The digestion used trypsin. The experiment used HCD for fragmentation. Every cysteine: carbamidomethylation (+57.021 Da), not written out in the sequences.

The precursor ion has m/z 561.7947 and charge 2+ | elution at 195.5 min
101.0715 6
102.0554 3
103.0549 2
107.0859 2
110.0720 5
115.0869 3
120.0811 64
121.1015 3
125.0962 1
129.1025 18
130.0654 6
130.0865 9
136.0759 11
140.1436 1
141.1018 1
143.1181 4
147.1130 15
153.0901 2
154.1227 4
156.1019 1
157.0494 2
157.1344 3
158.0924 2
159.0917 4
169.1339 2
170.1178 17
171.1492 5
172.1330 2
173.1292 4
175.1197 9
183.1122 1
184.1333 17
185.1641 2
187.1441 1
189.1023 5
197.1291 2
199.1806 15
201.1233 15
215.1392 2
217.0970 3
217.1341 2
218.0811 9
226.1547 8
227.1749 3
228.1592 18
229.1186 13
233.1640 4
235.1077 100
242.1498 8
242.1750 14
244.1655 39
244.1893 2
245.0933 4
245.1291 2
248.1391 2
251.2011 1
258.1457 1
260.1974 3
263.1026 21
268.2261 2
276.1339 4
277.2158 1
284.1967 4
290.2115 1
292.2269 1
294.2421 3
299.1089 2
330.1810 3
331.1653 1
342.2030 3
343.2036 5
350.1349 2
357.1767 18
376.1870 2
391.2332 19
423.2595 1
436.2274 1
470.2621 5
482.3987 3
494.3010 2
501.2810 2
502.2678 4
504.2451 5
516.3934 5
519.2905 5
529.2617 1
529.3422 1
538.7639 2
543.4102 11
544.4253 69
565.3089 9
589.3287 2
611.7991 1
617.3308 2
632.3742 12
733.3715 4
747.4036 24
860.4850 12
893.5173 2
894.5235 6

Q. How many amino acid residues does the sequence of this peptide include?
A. It has 9 residues.

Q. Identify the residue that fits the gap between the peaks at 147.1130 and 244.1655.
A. They sit 97.0525 apart, and that matches proline (P) (residue mass 97.0528).

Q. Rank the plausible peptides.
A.
1. N[Deamidated]FIDIQFPK - almost certain, 99%

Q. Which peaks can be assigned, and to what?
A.
m/z 101.07: imm Q
m/z 120.08: imm F
m/z 129.10: y1-H2O
m/z 130.09: y1-NH3
m/z 147.11: y1
m/z 201.12: internal ID-CO
m/z 217.13: internal FP-CO
m/z 226.15: y2-H2O
m/z 229.12: internal ID
m/z 235.11: a2
m/z 242.15: internal IQ
m/z 244.17: y2
m/z 245.09: b2-H2O
m/z 245.13: internal FP
m/z 248.14: internal QF-CO
m/z 263.10: b2
m/z 276.13: internal QF
m/z 342.20: internal IDI
m/z 357.18: internal DIQ
m/z 376.19: b3
m/z 391.23: y3
m/z 470.26: internal IDIQ
m/z 501.28: y4-H2O
m/z 502.27: y4-NH3
m/z 504.25: internal DIQF
m/z 519.29: y4
m/z 632.37: y5
m/z 747.40: y6
m/z 860.49: y7

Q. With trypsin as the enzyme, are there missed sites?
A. Zero.

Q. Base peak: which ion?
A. The peak at m/z 235.1077 belongs to a2, i.e. the first 2 residues (NF), charge 1+, minus CO.